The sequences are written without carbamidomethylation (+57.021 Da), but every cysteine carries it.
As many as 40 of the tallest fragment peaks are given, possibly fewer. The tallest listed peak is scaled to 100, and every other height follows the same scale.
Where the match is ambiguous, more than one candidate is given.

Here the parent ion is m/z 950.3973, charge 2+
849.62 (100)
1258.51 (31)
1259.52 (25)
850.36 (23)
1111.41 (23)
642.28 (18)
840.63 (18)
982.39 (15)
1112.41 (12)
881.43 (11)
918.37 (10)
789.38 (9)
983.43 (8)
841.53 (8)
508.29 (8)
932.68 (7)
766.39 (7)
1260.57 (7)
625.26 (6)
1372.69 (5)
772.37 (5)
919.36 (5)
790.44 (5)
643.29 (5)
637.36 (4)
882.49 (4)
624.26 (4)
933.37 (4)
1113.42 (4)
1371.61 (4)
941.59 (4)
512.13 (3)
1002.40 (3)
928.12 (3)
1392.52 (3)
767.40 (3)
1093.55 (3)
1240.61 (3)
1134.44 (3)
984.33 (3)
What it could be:
1. SDPDNLFETDEEGFER (prob. 99%)
Precursor error: -0.3 ppm; Matched intensity: 85%; Backbone bonds with an ion: 9 of 15; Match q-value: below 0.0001; Observed mass: 1898.780 Da
What each peak is:
849.62 (100) <y14^2>
1258.51 (31) <y10>
1259.52 (25) <y10 isotope>
850.36 (23) <none>
1111.41 (23) <y9>
642.28 (18) <b6>
840.63 (18) <y14-H2O^2>
982.39 (15) <y8>
1112.41 (12) <y9 isotope>
881.43 (11) <y7>
918.37 (10) <b8>
789.38 (9) <b7>
983.43 (8) <y8 isotope>
841.53 (8) <none>
508.29 (8) <y4>
932.68 (7) <none>
766.39 (7) <y6>
1260.57 (7) <none>
625.26 (6) <b6-NH3>
1372.69 (5) <none>
772.37 (5) <b7-NH3>
919.36 (5) <b8 isotope>
790.44 (5) <b7 isotope>
643.29 (5) <b6 isotope>
637.36 (4) <y5>
882.49 (4) <y7 isotope>
624.26 (4) <b6-H2O>
933.37 (4) <none>
1113.42 (4) <none>
1371.61 (4) <y11>
941.59 (4) <precursor-H2O^2>
512.13 (3) <b5-NH3>
1002.40 (3) <b9-NH3>
928.12 (3) <none>
1392.52 (3) <b12>
767.40 (3) <y6 isotope>
1093.55 (3) <y9-H2O>
1240.61 (3) <y10-H2O>
1134.44 (3) <b10>
984.33 (3) <none>

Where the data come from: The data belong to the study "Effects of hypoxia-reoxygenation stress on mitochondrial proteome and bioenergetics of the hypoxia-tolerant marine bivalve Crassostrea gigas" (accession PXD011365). This one is from Magallana gigas. Conditions of this sample: material: gill mitochondria; extract: phosphoprotein-enriched mitochondrial proteins. The enzyme used for digestion was trypsin. Fragment tolerance: 0.5 m/z.